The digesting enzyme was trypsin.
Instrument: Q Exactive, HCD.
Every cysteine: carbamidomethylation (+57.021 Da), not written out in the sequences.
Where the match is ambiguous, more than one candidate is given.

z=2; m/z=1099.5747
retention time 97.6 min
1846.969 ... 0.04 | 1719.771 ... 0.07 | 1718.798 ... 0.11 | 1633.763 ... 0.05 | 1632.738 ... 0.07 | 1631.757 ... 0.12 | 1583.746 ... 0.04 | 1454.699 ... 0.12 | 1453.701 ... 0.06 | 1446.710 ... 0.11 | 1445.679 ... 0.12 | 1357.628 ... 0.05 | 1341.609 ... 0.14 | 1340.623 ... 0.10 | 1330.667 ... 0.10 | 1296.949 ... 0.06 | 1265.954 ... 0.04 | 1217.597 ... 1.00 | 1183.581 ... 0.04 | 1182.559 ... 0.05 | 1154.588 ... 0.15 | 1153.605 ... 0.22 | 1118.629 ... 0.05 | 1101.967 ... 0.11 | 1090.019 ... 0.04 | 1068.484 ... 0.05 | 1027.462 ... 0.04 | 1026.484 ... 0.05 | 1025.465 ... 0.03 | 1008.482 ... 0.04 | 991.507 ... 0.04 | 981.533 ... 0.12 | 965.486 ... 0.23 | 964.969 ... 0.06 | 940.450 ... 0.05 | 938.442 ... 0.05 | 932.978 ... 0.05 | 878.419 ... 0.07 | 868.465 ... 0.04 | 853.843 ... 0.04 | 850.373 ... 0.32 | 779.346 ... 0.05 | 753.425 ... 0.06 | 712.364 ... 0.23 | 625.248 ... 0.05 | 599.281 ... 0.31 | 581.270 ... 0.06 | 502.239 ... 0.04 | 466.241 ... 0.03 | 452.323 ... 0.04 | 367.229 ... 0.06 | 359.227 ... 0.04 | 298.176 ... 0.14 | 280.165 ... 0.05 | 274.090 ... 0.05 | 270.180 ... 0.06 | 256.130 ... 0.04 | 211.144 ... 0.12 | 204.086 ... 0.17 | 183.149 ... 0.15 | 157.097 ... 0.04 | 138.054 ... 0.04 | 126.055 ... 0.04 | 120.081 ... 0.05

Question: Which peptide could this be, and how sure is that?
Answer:
* GVLPLSWDIPELVNM[+15.9949]GQWK (99%)

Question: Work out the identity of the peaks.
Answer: y(10) 1217.60 | internal-PLSWD 599.28 | internal-PLSWDI 712.36 | internal-PLS 298.18 | y(13) 1631.76 | b(9) 981.53 | y(12) 1445.68 | y(14) 1718.80 | y(11) 1330.67 | y(7) 878.42 | y(16)^2 964.97 | b(3) 270.18 | b(7) 753.43 | b(4) 367.23 | internal-PLS-H2O 280.17 | y(6) 779.35 | y(16)-CH4SO^2 932.98 | b(8) 868.47 | b(2) 157.10 | y(8) 991.51

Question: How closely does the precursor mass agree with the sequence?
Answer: Since the calculated m/z is 1099.5694, the error works out to +4.9 ppm.